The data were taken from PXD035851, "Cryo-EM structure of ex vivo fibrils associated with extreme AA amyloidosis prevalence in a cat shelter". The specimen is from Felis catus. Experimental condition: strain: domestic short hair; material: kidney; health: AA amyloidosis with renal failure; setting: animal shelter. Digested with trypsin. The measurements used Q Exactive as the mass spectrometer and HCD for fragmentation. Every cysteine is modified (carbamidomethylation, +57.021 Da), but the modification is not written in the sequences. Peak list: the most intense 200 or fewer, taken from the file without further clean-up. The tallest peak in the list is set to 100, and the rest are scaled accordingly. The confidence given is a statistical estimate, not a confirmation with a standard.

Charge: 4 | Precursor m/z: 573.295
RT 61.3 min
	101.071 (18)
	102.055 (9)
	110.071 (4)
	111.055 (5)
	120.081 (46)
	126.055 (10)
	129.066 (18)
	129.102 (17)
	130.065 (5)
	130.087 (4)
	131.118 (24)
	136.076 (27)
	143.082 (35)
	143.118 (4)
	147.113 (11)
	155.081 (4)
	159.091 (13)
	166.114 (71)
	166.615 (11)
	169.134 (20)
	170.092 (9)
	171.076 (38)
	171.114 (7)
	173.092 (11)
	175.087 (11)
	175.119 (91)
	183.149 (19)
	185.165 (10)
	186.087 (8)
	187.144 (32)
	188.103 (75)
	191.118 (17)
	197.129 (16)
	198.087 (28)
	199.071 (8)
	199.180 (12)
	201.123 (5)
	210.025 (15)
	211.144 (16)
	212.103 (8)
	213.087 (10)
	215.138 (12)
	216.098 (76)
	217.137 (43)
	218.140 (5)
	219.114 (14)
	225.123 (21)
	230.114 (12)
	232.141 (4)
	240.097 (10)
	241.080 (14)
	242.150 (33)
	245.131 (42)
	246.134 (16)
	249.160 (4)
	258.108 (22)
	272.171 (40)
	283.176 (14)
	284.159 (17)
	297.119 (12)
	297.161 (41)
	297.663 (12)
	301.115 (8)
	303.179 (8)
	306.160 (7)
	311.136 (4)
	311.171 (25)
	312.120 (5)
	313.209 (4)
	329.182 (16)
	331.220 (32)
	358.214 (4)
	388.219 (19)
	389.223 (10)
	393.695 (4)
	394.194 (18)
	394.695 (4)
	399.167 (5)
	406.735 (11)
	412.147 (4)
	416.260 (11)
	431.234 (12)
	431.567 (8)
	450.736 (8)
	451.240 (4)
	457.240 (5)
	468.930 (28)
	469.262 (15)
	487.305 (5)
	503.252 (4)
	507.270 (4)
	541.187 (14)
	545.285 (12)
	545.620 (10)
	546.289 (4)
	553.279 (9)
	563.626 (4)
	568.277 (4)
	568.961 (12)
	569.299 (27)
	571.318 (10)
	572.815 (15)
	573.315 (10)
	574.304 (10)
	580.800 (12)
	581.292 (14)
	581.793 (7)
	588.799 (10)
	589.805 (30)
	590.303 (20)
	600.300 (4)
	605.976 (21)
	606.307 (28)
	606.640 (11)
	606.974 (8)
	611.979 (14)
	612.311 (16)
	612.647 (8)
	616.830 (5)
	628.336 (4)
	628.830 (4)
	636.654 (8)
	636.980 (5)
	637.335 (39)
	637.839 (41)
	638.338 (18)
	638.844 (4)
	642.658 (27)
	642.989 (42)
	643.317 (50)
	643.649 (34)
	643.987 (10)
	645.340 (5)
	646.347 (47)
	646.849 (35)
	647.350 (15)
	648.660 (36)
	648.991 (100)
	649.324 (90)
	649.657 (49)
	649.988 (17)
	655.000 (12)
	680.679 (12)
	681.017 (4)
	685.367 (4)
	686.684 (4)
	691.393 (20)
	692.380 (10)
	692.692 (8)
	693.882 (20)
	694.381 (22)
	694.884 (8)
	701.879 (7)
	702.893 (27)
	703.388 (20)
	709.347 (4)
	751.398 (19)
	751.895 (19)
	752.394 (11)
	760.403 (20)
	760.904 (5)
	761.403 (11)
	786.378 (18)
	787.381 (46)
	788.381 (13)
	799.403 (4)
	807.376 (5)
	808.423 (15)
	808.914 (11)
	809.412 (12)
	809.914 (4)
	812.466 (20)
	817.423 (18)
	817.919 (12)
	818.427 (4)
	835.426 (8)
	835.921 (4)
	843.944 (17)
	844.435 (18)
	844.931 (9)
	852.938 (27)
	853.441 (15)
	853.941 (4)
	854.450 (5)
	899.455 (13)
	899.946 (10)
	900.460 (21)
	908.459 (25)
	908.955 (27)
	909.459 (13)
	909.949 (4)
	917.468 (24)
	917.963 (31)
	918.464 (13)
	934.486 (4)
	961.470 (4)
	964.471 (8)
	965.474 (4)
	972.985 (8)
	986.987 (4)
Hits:
1. NTLQEANDILSNLRDFDRR (confident, 99%)
PTMs: none; Elemental formula: C95H156N32O34; Matched intensity: 46%; Bond coverage: 12 of 18; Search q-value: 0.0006; Order not shown by the fragments: N1-T2, S11-D15, F16-D17
Explained peaks: immonium Q = 101.071, immonium E = 102.055, immonium F = 120.081, y2 2+ = 166.114, y2 2+ M+1 = 166.615, y1 = 175.119, int AN = 186.087, int TL-CO = 187.144, a2 = 188.103, int TL-H2O = 197.129, b2-H2O = 198.087, b2-NH3 = 199.071, int LS = 201.123, int TL = 215.138, b2 = 216.098, int QE-CO = 230.114, int QE-H2O = 240.097, int LQ = 242.150, int QE = 258.108, y4 2+ = 297.161, y4 2+ M+1 = 297.663, int AND = 301.115, b3-H2O = 311.171, y2-H2O = 313.209, b3 = 329.182, y2 = 331.220, y10 3+ = 431.234, y10 3+ M+1 = 431.567, b4 = 457.240, y11 3+ = 468.930, y11 3+ M+1 = 469.262, y12 3+ = 507.270, y13 3+ = 545.285, y13 3+ M+1 = 545.620, b5-H2O = 568.277, y14 3+ = 568.961, y9-H2O 2+ = 580.800, y9-NH3 2+ = 581.292, y9-NH3 2+ M+1 = 581.793, y9 2+ = 589.805, y9 2+ M+1 = 590.303, y15 3+ = 611.979, y15 3+ M+1 = 612.311, y15 3+ M+2 = 612.647, y10-NH3 2+ = 637.839, y10-NH3 2+ M+1 = 638.338, y10-NH3 2+ M+2 = 638.844, y10 2+ = 646.347, y10 2+ M+1 = 646.849, y10 2+ M+2 = 647.350, y11-H2O 2+ = 693.882, y11-NH3 2+ = 694.381, y11-NH3 2+ M+1 = 694.884, y11 2+ = 702.893, y12-H2O 2+ = 751.398, y12-H2O 2+ M+1 = 751.895, y12-H2O 2+ M+2 = 752.394, y12 2+ = 760.403, y12 2+ M+1 = 760.904, y13-H2O 2+ = 808.423, y13-NH3 2+ = 808.914, y13-NH3 2+ M+1 = 809.412, y13-NH3 2+ M+2 = 809.914, y13 2+ = 817.423, y13 2+ M+1 = 817.919, y13 2+ M+2 = 818.427, y14-H2O 2+ = 843.944, y14 2+ = 852.938, y14 2+ M+1 = 853.441, y14 2+ M+2 = 853.941, y14 2+ M+3 = 854.450, y15-H2O 2+ = 908.459, y15-H2O 2+ M+1 = 908.955, y15-H2O 2+ M+2 = 909.459, y15 2+ = 917.468, y15 2+ M+1 = 917.963, y15 2+ M+2 = 918.464, y16-NH3 2+ = 972.985